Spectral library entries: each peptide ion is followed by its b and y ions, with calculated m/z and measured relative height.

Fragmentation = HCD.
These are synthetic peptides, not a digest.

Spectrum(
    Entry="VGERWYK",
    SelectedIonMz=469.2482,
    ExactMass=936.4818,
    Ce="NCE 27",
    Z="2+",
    mzs=[147.113, 419.714, 628.320, 791.383, 838.421],
    intensities=[800, 800, 200, 1000, 1000],
    assignment=["y1", "y6 2+", "b5", "b6", "y6"]
)

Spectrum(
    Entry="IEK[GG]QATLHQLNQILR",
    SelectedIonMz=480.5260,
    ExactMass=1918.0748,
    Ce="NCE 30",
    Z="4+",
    mzs=[175.119, 201.147, 243.134, 288.203, 307.169, 342.687, 393.211, 401.287, 464.253, 485.272, 506.939, 511.299, 518.283, 529.346, 559.657, 567.841, 582.312, 613.330, 618.365, 638.854, 643.389, 653.883, 684.367, 695.875, 717.912, 756.473, 759.905, 785.415, 884.531, 898.499, 1021.590, 1035.558, 1163.617],
    intensities=[270, 10, 210, 1000, 30, 30, 20, 550, 50, 120, 20, 190, 110, 270, 60, 60, 190, 40, 140, 180, 140, 150, 30, 210, 30, 100, 60, 30, 120, 20, 20, 40, 10],
    assignment=["y1", "y3 2+", "b2", "y2", "b4 2+", "b5 2+", "b6 2+", "y3", "b11 3+", "b3", "b12 3+", "y8 2+", "b8 2+", "y4", "y13 3+", "y9 2+", "b9 2+", "b4", "y10 2+", "b10 2+", "y5", "y11 2+", "b5", "b11 2+", "y12 2+", "y6", "b12 2+", "b6", "y7", "b7", "y8", "b8", "b9"]
)

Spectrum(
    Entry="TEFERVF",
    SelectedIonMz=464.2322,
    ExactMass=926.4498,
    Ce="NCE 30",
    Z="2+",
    mzs=[166.086, 231.098, 265.155, 332.158, 349.187, 421.256, 550.298, 663.310, 697.367, 762.378, 826.409],
    intensities=[50, 260, 10, 10, 20, 70, 190, 40, 1000, 20, 120],
    assignment=["y1", "b2", "y2", "b5 2+", "y5 2+", "y3", "y4", "b5", "y5", "b6", "y6"]
)

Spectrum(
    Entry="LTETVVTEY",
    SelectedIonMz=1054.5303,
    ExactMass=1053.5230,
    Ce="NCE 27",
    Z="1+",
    mzs=[215.139, 311.124, 344.182, 412.171, 445.229, 511.240, 544.298, 610.308, 643.366, 711.356, 744.414, 873.456],
    intensities=[220, 120, 240, 140, 660, 120, 1000, 60, 340, 40, 160, 120],
    assignment=["b2", "y2", "b3", "y3", "b4", "y4", "b5", "y5", "b6", "y6", "b7", "b8"]
)

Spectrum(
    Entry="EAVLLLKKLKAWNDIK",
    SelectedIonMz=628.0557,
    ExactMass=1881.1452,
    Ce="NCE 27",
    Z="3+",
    mzs=[147.113, 201.087, 260.197, 300.155, 413.239, 437.743, 494.285, 526.324, 558.332, 568.892, 622.380, 675.346, 678.922, 735.464, 746.383, 792.006, 811.985, 841.540, 868.527, 874.478, 987.562],
    intensities=[90, 90, 310, 80, 30, 10, 20, 20, 20, 40, 1000, 20, 100, 160, 50, 200, 300, 110, 60, 20, 10],
    assignment=["y1", "b2", "y2", "b3", "b4", "y7 2+", "y8 2+", "b5", "y9 2+", "b10 2+", "y10 2+", "y5", "y11 2+", "y12 2+", "y6", "y13 2+", "b14 2+", "y14 2+", "b15 2+", "y7", "y8"]
)

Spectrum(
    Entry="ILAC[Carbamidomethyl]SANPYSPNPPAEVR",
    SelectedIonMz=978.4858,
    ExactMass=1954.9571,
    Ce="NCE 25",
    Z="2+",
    mzs=[175.119, 227.175, 274.187, 298.213, 403.230, 458.243, 474.267, 545.275, 571.320, 613.812, 616.312, 668.373, 670.833, 730.355, 782.416, 827.408, 829.883, 865.402, 879.468, 921.944, 966.500, 990.471, 1077.503, 1129.564, 1226.616, 1288.599, 1340.659, 1385.652, 1411.696, 1482.705, 1498.729, 1658.759, 1729.796],
    intensities=[90, 80, 100, 60, 80, 80, 20, 40, 100, 40, 130, 750, 30, 390, 40, 30, 70, 90, 920, 10, 350, 80, 140, 80, 1000, 120, 250, 10, 70, 40, 70, 20, 20],
    assignment=["y1", "b2", "y2", "b3", "y3", "b4", "y4", "b5", "y5", "y11 2+", "b6", "y6", "y12 2+", "b7", "y7", "b8", "y15 2+", "y16 2+", "y8", "y17 2+", "y9", "b9", "b10", "y10", "y11", "b12", "y12", "b13", "y13", "b14", "y14", "y15", "y16"]
)

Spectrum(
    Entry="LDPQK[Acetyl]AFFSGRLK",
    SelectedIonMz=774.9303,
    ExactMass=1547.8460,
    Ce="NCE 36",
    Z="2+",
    mzs=[147.113, 229.118, 260.197, 416.298, 473.319, 495.258, 548.319, 560.352, 612.348, 624.335, 660.875, 695.372, 707.420, 854.488, 925.525, 1095.631, 1223.690, 1320.742],
    intensities=[130, 70, 30, 70, 110, 20, 20, 270, 30, 40, 620, 30, 430, 670, 1000, 810, 190, 180],
    assignment=["y1", "b2", "y2", "y3", "y4", "b8 2+", "y9 2+", "y5", "y10 2+", "b5", "y11 2+", "b6", "y6", "y7", "y8", "y9", "y10", "y11"]
)

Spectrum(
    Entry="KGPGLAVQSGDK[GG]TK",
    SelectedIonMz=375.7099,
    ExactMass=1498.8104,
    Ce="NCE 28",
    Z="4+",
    mzs=[147.113, 186.124, 248.160, 262.663, 283.176, 303.166, 312.197, 331.677, 340.198, 375.193, 439.222, 453.282, 488.757, 490.298, 524.319, 605.325, 623.388, 662.347, 749.379, 877.437],
    intensities=[130, 10, 240, 40, 10, 70, 10, 70, 510, 260, 80, 680, 30, 230, 1000, 270, 220, 350, 590, 80],
    assignment=["y1", "b2", "y2", "b6 2+", "b3", "y4 2+", "b7 2+", "y5 2+", "b4", "y6 2+", "y7 2+", "b5", "y8 2+", "y3", "b6", "y4", "b7", "y5", "y6", "y7"]
)

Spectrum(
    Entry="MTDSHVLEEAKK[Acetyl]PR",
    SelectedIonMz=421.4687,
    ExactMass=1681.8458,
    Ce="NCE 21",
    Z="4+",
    mzs=[233.095, 272.172, 286.610, 321.208, 385.730, 416.907, 445.917, 450.251, 484.260, 506.793, 517.942, 556.327, 668.373],
    intensities=[20, 20, 10, 30, 20, 20, 90, 20, 260, 70, 1000, 40, 20],
    assignment=["b2", "y2", "b5 2+", "y5 2+", "y6 2+", "y10 3+", "y11 3+", "y7 2+", "y12 3+", "y8 2+", "y13 3+", "y9 2+", "y11 2+"]
)

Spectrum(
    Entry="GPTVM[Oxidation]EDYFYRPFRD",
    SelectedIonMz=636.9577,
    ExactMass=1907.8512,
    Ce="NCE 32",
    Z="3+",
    mzs=[134.045, 155.081, 256.129, 290.146, 355.198, 427.219, 500.754, 534.267, 582.285, 639.799, 704.320, 777.838, 827.372, 877.896],
    intensities=[32, 347, 379, 11, 32, 32, 42, 147, 695, 274, 568, 1000, 537, 505],
    assignment=["y1", "b2", "b3", "y2", "b4", "y6 2+", "y7 2+", "y4", "y8 2+", "y9 2+", "y10 2+", "y11 2+", "y12 2+", "y13 2+"]
)